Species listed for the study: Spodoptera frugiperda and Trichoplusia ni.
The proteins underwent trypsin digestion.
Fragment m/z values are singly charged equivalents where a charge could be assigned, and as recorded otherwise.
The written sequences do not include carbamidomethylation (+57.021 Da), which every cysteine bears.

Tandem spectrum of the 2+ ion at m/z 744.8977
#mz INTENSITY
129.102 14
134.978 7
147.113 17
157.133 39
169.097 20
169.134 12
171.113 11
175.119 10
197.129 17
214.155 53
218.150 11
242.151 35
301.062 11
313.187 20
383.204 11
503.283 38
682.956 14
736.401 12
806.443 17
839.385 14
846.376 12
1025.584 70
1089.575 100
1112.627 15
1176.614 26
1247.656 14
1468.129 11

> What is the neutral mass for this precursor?
From (m/z − 1.00728) × 2 we get 1487.781 Da.

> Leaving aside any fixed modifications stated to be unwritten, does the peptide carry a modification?
Yes; oxidation on M10.

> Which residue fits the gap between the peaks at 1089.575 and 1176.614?
The peaks are 87.039 apart, matching serine (S) with residue mass 87.032.

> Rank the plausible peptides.
1. QLASPWVQTM[+15.9949]IAK 0.99

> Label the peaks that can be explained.
147.113,y1
218.150,y2
806.443,y7
1089.575,y9
1176.614,y10
1247.656,y11
242.151,b2
313.187,b3
129.102,y1-H2O
1025.584,y9-CH4SO
214.155,a2

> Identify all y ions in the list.
y1, y2, y7, y9, y10 and y11.

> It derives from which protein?
Cell division cycle protein 27 homolog (LOC118272424, A0A2H1V9T5, Spodoptera frugiperda), residues 411 to 423; it is shared, with other genes numbering 1.

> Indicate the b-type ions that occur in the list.
b2 and b3.